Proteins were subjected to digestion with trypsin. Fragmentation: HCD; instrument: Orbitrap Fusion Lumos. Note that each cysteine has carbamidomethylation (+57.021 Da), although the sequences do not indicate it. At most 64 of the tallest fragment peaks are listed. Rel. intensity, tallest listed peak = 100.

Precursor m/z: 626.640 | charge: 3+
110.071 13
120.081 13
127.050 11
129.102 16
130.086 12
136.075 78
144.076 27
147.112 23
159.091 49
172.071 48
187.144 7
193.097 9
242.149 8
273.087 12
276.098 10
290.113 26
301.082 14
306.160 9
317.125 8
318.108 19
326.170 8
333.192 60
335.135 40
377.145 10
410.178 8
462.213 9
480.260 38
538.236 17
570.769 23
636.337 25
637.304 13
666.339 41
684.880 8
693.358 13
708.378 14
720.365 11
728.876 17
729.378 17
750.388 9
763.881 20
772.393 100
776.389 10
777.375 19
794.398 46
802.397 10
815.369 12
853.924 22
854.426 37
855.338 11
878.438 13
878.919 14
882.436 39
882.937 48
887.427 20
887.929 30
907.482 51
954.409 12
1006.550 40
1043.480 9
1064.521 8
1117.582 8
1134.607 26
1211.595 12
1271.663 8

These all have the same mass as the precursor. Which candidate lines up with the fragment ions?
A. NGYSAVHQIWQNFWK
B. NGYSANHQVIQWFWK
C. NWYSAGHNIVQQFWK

B: NGYSANHQVIQWFWK.

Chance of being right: 99%
Ions assigned:
| m/z | ion |
|---|---|
| 110.071 | immonium H |
| 120.081 | immonium F |
| 129.102 | y1-H2O |
| 130.086 | y1-NH3 |
| 136.075 | immonium Y |
| 144.076 | a2 |
| 147.112 | y1 |
| 159.091 | immonium W |
| 172.071 | b2 |
| 242.149 | internal IQ |
| 317.125 | b3-H2O |
| 318.108 | b3-NH3 |
| 333.192 | y2 |
| 335.135 | b3 |
| 410.178 | internal SANH |
| 462.213 | internal QWF |
| 480.260 | y3 |
| 636.337 | y9(2+) |
| 666.339 | y4 |
| 693.358 | y10(2+) |
| 720.365 | y11-NH3(2+) |
| 728.876 | y11(2+) |
| 729.378 | y11(2+) iso1 |
| 763.881 | y12-NH3(2+) |
| 772.393 | y12(2+) |
| 777.375 | y5-NH3 |
| 794.398 | y5 |
| 853.924 | y13(2+) |
| 854.426 | y13(2+) iso1 |
| 855.338 | b8-NH3 |
| 882.436 | y14(2+) |
| 882.937 | y14(2+) iso1 |
| 907.482 | y6 |
| 954.409 | b9-NH3 |
| 1006.550 | y7 |
| 1117.582 | y8-NH3 |
| 1134.607 | y8 |
| 1271.663 | y9 |